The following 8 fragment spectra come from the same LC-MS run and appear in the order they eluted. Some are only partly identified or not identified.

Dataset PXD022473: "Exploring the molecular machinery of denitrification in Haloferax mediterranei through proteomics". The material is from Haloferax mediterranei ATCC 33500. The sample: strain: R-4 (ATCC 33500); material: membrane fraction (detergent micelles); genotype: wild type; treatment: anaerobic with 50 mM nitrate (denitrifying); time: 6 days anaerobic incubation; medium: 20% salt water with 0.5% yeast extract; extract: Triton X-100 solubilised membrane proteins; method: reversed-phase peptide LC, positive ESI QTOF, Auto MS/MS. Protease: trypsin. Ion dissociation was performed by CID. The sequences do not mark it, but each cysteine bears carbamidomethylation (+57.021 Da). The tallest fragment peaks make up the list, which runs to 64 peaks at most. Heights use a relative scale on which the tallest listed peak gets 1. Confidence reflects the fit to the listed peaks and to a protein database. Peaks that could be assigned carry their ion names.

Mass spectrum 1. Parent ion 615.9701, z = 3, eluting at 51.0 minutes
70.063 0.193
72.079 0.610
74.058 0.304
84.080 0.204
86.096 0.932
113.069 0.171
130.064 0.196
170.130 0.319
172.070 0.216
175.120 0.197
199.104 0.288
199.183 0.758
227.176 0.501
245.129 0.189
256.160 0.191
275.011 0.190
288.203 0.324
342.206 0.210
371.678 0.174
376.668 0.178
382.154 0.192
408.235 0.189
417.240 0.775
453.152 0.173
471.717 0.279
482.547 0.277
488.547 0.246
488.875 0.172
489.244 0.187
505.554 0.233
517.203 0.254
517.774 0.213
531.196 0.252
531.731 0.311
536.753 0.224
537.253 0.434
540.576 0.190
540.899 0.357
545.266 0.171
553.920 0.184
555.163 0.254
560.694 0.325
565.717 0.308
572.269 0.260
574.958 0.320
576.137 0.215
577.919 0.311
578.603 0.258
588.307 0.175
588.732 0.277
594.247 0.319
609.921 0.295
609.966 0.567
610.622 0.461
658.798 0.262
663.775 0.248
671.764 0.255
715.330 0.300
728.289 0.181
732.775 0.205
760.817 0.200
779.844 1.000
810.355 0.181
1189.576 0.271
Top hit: none found
Precursor neutral mass: 1844.888 Da

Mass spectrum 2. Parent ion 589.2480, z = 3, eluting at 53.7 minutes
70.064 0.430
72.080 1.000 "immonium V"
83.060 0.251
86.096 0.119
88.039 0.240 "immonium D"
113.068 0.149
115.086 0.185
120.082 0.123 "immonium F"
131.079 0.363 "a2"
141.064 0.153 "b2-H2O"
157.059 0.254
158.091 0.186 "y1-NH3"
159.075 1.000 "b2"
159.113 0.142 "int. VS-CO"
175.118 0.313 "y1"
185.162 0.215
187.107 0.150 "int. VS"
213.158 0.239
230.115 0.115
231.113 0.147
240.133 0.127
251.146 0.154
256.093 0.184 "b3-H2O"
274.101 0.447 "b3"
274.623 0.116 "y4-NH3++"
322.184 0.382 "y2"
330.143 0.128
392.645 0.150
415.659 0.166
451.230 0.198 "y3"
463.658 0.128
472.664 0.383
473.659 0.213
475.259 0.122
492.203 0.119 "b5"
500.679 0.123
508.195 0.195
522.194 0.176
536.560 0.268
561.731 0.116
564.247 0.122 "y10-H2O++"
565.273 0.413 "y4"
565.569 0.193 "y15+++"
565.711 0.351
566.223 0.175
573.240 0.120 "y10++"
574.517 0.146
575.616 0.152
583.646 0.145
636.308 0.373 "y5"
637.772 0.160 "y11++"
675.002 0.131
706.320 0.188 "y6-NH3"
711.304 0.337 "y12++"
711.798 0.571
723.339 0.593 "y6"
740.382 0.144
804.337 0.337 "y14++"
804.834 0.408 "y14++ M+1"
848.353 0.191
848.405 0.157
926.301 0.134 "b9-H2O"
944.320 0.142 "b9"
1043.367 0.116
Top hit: ASDAFEGEDVSANEFR + a sodium ion in place of a proton (+21.982 Da) (site open) 90%
Protein match: Poly(3-hydroxyalkanoate) polymerase subunit PhaE (phaE, I3R9Z3); Precursor neutral mass: 1764.722 Da

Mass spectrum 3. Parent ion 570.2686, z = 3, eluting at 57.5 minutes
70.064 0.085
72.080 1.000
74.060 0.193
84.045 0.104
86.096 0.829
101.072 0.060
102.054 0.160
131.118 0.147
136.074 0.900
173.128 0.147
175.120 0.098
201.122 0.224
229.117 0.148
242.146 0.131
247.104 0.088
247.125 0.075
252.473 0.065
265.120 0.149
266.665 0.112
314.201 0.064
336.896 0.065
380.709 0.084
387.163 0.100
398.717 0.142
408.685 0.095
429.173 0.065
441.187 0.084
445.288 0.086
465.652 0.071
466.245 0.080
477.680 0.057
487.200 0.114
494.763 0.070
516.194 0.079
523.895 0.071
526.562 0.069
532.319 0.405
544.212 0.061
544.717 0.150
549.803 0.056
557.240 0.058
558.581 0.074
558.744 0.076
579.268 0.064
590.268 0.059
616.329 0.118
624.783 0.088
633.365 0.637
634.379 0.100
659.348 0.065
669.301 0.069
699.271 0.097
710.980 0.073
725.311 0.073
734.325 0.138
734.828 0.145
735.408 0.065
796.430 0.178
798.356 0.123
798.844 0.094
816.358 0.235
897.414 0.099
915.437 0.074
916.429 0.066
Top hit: unidentified
Precursor neutral mass: 1707.784 Da

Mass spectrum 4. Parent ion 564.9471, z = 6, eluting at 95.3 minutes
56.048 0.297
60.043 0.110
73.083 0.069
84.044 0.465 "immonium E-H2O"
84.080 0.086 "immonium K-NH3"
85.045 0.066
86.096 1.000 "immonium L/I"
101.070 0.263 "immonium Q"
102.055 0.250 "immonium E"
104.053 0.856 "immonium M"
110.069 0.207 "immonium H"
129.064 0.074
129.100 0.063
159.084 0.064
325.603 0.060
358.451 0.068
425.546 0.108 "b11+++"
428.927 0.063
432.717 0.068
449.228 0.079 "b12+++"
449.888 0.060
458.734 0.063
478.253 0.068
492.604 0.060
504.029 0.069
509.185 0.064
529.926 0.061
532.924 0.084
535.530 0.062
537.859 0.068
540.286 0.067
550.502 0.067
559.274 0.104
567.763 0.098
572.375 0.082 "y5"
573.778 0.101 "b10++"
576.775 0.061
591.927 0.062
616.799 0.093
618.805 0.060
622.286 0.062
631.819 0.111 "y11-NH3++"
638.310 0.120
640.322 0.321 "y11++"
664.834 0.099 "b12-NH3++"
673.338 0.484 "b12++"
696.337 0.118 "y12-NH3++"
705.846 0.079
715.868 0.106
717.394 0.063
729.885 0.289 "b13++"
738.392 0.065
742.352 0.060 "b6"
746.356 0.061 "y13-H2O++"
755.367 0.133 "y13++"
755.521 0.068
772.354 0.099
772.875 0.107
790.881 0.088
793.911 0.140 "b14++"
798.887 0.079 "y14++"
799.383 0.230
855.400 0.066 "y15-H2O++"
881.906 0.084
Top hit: IDVHYNPGHIQAIQAMSTEPTGDWLVVLNK with a calcium ion in place of two protons (+37.947 Da) (unlocalised) 40%
Precursor neutral mass: 3383.639 Da

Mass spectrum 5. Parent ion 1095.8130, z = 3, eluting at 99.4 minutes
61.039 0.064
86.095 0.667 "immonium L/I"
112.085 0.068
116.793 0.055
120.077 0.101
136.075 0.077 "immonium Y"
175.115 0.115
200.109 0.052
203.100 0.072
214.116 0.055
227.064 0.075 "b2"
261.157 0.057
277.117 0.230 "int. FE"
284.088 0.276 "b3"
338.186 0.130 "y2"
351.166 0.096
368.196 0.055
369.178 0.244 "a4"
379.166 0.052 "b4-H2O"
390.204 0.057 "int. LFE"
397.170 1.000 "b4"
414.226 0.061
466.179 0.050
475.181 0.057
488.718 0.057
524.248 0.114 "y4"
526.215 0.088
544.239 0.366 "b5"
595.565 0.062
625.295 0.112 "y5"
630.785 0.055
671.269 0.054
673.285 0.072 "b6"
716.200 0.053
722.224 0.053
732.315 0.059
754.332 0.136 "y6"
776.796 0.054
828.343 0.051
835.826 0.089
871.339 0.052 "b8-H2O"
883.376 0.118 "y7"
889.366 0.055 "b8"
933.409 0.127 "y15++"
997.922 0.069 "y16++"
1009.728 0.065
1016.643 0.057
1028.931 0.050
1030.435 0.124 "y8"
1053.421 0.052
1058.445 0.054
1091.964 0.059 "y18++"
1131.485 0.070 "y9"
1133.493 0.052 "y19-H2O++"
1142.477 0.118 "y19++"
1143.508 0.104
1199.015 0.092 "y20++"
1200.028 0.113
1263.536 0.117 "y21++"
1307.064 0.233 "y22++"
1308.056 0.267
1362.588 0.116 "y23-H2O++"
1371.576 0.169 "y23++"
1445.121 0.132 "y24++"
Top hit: EN[-17.0265]GLFESEITSTEGHTFEYTFEETGEYR 70%
Precursor neutral mass: 3284.417 Da

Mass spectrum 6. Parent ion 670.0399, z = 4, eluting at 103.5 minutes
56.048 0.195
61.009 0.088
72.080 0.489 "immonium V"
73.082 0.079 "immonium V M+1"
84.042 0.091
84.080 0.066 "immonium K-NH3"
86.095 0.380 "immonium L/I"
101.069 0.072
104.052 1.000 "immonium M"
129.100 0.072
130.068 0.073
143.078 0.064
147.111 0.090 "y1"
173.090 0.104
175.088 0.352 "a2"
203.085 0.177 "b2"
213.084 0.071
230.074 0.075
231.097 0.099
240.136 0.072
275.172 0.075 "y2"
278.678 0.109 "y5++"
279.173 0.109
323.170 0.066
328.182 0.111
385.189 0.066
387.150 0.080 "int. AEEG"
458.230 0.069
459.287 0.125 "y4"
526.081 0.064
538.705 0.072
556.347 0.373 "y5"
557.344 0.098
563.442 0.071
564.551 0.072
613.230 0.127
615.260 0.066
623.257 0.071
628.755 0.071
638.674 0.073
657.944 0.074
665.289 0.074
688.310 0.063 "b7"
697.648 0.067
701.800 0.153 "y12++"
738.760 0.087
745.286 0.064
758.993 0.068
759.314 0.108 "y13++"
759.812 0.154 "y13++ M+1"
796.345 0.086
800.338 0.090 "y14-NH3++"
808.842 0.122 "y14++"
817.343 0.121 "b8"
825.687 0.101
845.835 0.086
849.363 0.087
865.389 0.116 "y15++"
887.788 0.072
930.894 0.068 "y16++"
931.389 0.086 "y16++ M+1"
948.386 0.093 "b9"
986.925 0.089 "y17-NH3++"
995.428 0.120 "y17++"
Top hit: MAAEEGVEMLVDYVDSDNDPALQK + a calcium ion in place of two protons (+37.947 Da) (site open) 40%
Precursor neutral mass: 2676.130 Da

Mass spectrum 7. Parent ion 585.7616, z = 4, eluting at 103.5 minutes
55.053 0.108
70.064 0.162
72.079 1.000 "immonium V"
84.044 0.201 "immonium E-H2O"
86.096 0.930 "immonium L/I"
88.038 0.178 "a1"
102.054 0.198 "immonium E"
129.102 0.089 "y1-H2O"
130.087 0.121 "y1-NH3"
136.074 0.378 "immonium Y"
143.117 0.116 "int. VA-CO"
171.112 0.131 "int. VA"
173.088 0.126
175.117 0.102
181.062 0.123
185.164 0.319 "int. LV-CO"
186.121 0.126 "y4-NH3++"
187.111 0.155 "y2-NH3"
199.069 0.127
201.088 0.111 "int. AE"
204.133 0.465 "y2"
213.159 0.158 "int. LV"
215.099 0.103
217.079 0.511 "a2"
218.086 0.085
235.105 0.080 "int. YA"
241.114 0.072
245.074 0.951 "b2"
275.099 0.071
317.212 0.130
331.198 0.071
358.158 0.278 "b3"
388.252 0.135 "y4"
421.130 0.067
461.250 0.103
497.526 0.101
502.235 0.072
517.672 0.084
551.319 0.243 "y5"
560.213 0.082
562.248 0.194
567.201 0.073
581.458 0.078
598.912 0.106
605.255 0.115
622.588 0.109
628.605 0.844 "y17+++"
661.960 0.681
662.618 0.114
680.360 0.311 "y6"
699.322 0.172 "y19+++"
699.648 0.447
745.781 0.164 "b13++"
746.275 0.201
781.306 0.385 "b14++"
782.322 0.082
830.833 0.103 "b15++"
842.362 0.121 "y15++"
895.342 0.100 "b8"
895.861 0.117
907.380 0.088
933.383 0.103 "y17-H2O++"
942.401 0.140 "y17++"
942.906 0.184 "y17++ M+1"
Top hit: DELVAEAEDHIDDAVEYAIGK, carrying a calcium ion in place of two protons (+37.947 Da) at an undetermined site 90%
Protein match: ATP synthase subunit H (atpH, I3R1C5); Precursor neutral mass: 2339.017 Da

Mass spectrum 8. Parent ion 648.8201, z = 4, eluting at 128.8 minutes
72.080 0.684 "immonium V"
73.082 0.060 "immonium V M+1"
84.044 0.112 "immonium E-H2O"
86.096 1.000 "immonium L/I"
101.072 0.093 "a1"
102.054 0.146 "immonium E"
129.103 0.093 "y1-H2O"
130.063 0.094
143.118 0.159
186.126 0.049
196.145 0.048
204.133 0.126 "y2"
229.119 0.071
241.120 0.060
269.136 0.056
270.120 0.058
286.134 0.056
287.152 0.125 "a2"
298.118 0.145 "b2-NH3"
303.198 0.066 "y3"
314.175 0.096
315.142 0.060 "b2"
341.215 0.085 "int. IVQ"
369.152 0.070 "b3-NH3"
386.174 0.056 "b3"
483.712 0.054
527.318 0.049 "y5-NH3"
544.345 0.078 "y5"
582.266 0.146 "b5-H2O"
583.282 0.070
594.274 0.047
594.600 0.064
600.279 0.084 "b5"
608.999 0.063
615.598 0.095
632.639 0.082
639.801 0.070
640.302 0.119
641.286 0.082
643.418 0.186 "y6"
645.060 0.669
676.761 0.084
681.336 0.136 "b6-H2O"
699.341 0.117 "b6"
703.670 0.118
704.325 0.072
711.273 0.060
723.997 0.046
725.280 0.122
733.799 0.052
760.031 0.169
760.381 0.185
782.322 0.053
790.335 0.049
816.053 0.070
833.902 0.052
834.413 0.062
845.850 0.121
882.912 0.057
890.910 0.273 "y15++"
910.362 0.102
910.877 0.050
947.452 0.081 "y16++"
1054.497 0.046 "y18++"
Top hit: QWAVDVLDEENELQEIVQLVGK and a calcium ion in place of two protons (+37.947 Da), position not fixed by the fragments 40%
Precursor neutral mass: 2591.251 Da